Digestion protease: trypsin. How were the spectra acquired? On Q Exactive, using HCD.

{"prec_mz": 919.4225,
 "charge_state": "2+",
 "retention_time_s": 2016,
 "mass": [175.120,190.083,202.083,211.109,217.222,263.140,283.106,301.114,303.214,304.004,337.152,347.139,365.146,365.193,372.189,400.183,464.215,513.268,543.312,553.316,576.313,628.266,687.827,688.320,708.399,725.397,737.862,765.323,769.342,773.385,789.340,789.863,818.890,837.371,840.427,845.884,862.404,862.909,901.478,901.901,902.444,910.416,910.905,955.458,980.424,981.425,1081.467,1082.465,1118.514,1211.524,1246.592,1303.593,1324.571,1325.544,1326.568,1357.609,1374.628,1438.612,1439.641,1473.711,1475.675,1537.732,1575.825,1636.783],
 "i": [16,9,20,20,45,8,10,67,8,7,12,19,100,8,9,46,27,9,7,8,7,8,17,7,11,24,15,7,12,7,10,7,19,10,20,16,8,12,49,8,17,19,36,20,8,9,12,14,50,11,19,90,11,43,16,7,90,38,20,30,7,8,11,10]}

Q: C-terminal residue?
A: Arginine, R.

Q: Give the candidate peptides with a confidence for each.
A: {"NSYVAGQYDDTASYKR": "near certain"}

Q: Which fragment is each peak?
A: 175.12 is y(1), 202.08 is b(2), 263.14 is int. YV, 303.21 is y(2), 337.15 is a(3), 347.14 is b(3)-H2O, 365.15 is b(3), 464.22 is b(4), 553.32 is y(4), 687.83 is y(12)²⁺, 725.40 is y(6), 818.89 is y(14)²⁺, 840.43 is y(7), 862.40 is y(15)²⁺, 862.91 is y(15)²⁺+i, 910.42 is prec-H2O²⁺, 910.91 is prec-NH3²⁺, 955.46 is y(8), 980.42 is b(9)-H2O, 981.43 is b(9)-H2O+i, 1118.51 is y(9), 1246.59 is y(10), 1303.59 is y(11), 1357.61 is y(12)-NH3, 1374.63 is y(12), 1473.71 is y(13), 1636.78 is y(14)
Probably co-isolated: DGQVINETSQHHDDLE, 2+, precursor 918.91. Ions: 301.11 is b(3), 400.18 is b(4), 513.27 is b(5), 628.27 is y(5), 765.32 is y(6), 1081.47 is y(9)